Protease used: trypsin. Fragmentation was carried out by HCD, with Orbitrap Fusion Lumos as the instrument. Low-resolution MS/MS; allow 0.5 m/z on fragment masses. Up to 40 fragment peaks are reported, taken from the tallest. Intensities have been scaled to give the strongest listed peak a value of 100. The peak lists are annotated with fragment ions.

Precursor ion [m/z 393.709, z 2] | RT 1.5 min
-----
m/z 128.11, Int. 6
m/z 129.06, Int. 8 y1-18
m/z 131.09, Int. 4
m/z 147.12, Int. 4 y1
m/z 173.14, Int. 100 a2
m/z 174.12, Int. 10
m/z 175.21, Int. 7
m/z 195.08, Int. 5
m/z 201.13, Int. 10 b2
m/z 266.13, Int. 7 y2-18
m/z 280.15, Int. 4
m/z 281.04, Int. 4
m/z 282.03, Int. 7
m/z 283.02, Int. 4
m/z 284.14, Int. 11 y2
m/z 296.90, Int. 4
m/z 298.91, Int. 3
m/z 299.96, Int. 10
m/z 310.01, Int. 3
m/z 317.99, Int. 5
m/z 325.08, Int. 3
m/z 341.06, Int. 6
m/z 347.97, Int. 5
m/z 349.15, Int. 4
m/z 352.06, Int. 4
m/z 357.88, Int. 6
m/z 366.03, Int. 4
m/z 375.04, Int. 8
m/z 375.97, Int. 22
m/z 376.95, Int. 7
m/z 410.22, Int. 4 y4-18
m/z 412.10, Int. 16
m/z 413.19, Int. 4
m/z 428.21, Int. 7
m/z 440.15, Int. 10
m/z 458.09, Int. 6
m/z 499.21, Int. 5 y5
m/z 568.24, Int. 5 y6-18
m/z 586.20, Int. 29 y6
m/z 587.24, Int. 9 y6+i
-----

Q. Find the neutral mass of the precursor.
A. Take the m/z, subtract 1.00728, multiply what remains by 2, and you get 785.403 Da.

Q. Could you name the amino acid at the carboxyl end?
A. Lysine, K.

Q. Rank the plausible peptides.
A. SISASGHK - 99%

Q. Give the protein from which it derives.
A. Glutamate decarboxylase alpha (gadA, P58228), residues 269 to 276; number of other genes with the same peptide: 1.

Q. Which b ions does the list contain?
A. b2.

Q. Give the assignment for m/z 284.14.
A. For m/z 284.14, the assignment is y2: the last 2 residues (HK), charge 1+.

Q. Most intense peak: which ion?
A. m/z 173.14: a2, the first 2 residues (SI), charge 1+, minus CO.